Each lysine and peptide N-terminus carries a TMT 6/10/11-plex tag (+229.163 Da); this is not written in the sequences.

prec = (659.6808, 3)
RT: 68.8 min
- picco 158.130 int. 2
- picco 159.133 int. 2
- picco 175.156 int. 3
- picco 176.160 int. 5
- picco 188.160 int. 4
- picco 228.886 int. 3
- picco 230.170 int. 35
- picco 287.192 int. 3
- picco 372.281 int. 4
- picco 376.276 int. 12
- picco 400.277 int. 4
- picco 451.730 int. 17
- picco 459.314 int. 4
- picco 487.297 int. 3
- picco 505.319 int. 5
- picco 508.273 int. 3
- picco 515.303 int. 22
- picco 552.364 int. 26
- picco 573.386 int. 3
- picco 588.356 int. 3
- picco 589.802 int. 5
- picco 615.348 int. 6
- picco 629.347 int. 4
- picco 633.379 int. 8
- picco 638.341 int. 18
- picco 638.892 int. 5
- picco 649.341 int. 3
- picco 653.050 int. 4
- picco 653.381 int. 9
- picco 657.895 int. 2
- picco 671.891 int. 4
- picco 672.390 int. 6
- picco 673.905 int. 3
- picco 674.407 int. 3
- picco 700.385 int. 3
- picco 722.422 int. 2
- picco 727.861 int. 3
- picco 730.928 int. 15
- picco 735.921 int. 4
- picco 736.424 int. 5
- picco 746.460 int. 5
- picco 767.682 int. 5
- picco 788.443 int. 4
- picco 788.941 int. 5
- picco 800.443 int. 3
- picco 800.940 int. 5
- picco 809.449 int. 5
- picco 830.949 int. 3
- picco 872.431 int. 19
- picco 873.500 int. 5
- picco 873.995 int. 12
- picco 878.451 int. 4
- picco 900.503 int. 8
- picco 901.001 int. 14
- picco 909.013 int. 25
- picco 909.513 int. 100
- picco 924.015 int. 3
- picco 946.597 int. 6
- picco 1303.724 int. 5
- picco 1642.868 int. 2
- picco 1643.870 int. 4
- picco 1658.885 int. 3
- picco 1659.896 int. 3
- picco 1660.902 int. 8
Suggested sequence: TREGNDLYFEM(ox)K (0.90)
Monoisotopic mass: 1976.0079 Da
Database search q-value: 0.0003
Organism: Lacticaseibacillus rhamnosus
Measured neutral mass: 1976.021 Da
Order taken from the database: T1-D6, F9-E10
Marked peaks: 230.17 -> intact tag, 376.28 -> y1, 451.73 -> b6++, 459.31 -> y2-CH4SO, 508.27 -> b7++, 588.36 -> y3-CH4SO, 589.80 -> b8++, 638.34 -> prec-CH4SO+++, 727.86 -> b10++
Probable second peptide in the scan: GIDNAGDKLQEK, charge 3, m/z 659.05; its peaks: 400.28 -> b2, 505.32 -> y2, 515.30 -> b3, 629.35 -> b4, 633.38 -> y3, 700.39 -> b5, 746.46 -> y4, 872.43 -> b7

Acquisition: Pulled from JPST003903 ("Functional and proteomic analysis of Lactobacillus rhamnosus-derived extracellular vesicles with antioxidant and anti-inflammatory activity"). The sample comes from Lacticaseibacillus rhamnosus. Sample details: strain: BS-Pro-8 (KCTC 15876BP); material: bacterial vesicles (extracellular vesicles and cell-derived vesicles, pooled); method: TMT 6-plex, nano-LC C18, Orbitrap Exploris 480; tmt channels: extracellular vesicles and cell-derived vesicles. Protease for the digest: trypsin. The fragments were produced by HCD.